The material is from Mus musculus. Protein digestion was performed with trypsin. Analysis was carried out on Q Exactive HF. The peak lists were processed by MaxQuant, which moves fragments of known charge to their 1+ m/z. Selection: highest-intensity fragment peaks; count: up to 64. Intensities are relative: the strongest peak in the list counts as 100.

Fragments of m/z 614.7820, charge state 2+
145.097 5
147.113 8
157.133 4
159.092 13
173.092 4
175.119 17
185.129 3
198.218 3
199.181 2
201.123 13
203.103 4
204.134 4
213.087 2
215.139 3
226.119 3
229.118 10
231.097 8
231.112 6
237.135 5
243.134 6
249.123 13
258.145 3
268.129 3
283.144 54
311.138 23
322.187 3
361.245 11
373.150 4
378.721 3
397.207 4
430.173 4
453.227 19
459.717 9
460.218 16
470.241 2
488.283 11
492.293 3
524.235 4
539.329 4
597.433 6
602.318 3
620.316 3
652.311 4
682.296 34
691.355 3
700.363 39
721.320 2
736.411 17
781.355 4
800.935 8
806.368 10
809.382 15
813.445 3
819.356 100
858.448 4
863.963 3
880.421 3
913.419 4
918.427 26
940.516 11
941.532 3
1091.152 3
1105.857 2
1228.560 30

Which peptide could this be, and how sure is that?
FYVHNDMFR
Confidence: very high, 99%

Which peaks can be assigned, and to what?
175.119 y1
237.135 internal VH
283.144 a2
311.138 b2
322.187 y2
453.227 y3
459.717 y7++
682.296 y5
819.356 y6
918.427 y7
1228.560 precursor

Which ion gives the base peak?
The peak at m/z 819.356 is assigned to y6, which represents the last 6 residues (HNDMFR), charge 1+.

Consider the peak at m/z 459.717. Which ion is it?
m/z 459.717 is y7++: the last 7 residues (VHNDMFR), charge 2+.